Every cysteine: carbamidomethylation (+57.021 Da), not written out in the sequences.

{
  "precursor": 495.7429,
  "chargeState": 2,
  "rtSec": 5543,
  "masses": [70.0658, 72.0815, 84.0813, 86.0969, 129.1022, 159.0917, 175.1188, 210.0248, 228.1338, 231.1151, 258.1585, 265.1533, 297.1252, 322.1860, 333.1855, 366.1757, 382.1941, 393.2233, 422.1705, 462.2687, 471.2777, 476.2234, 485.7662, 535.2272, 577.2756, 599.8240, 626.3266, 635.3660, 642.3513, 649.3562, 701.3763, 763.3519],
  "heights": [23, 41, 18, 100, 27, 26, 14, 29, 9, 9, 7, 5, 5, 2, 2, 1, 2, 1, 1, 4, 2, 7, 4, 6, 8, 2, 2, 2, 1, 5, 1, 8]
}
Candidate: LNWTWDR
How sure: 95%
Modifications: none
Formula: C46H63N13O12
Monoisotopic mass: 989.4719 Da
Matched intensity: 46%
Protein match: NADH:flavin oxidoreductase/NADH oxidase N-terminal domain-containing protein (CELE_F17A9.5, O16215)
Species: Caenorhabditis elegans
Identified fragments:
mz,ion
175.1188,y1
476.2234,y3
577.2756,y4
763.3519,y5
228.1338,b2
86.0969,Imm-L/I
159.0917,Imm-W

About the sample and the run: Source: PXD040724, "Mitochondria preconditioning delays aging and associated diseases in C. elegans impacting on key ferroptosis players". The analysed material came from Caenorhabditis elegans. The sample: material: whole worms; extract: tryptic digest of worm lysate. Proteins were proteolysed with trypsin. The peptides were measured on Q Exactive.